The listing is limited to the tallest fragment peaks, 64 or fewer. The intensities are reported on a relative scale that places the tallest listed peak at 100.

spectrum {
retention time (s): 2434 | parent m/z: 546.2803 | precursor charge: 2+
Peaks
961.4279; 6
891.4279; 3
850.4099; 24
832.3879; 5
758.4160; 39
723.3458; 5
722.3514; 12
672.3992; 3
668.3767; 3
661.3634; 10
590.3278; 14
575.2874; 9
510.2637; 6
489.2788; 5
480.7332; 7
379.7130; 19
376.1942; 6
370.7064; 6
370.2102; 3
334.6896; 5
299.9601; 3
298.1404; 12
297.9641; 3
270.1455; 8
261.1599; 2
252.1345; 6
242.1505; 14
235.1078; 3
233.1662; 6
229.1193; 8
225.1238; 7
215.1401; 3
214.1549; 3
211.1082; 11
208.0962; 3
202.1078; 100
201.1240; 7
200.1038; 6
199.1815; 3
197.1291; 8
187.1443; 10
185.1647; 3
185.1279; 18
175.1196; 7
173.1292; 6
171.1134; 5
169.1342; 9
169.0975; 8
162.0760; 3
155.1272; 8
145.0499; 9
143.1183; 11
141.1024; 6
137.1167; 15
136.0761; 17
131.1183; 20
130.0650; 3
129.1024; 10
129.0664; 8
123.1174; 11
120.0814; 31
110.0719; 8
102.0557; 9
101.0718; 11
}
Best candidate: LQQFFNER[Label:13C(6)15N(4)]
How sure: 98%
Could also be: none in contention
Modified residues: a heavy SILAC label on R8
Theoretical neutral mass: 1090.5435 Da
Matched intensity: 23%
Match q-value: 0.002
Stretches of unproven order: L1-Q2, F5-E7
Annotation: 120.0814 -> imm F | 850.4099 -> y6 | 185.1279 -> y1 | 242.1505 -> b2 | 722.3514 -> y5 | 101.0718 -> imm Q | 102.0557 -> imm E | 575.2874 -> y4 | 480.7332 -> y7-H2O(2+) | 225.1238 -> b2-NH3 | 370.2102 -> b3 | 214.1549 -> a2

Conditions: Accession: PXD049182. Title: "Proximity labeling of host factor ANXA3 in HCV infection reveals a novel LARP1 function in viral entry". The sample: organism: Homo sapiens; hepatitis C virus; strain: Huh7.5; material: cell lysate streptavidin pull-down; extract: biotinylated proteins, streptavidin enrichment, in-gel trypsin digest. The proteins were cleaved with trypsin. Acquisition: HCD on Q Exactive.